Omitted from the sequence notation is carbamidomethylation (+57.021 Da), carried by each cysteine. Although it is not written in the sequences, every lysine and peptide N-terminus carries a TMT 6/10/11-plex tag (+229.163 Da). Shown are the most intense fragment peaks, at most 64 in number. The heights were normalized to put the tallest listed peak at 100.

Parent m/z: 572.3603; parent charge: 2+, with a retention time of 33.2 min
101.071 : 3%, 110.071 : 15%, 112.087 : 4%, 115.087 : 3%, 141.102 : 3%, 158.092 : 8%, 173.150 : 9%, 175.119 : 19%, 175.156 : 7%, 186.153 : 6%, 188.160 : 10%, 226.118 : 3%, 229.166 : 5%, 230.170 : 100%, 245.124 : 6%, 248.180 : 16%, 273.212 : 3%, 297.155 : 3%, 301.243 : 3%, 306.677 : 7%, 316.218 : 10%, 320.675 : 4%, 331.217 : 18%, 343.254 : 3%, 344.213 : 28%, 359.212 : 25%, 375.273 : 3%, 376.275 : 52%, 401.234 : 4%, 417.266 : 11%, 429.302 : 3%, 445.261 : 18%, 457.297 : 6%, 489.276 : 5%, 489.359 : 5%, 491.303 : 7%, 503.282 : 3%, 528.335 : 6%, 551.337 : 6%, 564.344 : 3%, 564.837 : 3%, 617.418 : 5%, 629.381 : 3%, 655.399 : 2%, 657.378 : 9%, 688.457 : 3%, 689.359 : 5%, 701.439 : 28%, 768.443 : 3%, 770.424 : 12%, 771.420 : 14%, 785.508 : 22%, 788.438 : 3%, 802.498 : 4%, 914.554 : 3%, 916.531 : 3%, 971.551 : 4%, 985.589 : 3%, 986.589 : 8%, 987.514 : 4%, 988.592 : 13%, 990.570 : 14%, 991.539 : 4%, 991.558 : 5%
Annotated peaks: 376.28 y1 +K; 489.36 y2 +L; 617.42 y4 +GA; 688.46 y5 +A; 785.51 y6 +P; 359.21 b1 +E; 768.44 b6; 331.22 a1; 226.12 int PAG; 297.16 int PAGA; 230.17 intact tag
Call: EPAGALK (prob. 0.99)
Backbone bonds with an ion: 5 of 6
Protein match: Collagen type VI alpha 3 chain (COL6A3, A0A669BIT2)
Residues the ladder does not order: G4-A5
Probably mixed in: NLAENISR, 2+, precursor 573.33. Ions: 175.12 y1; 457.30 b2; 489.28 y4; 528.34 b3; 657.38 b4; 689.36 y6; 771.42 b5

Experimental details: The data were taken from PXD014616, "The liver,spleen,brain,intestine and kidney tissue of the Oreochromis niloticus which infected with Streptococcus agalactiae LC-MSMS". Sample: Oreochromis niloticus niloticus. Recorded for this sample: fraction: 10. The protein sample was treated with trypsin for digestion. MS2 spectra: HCD, acquired on Q Exactive.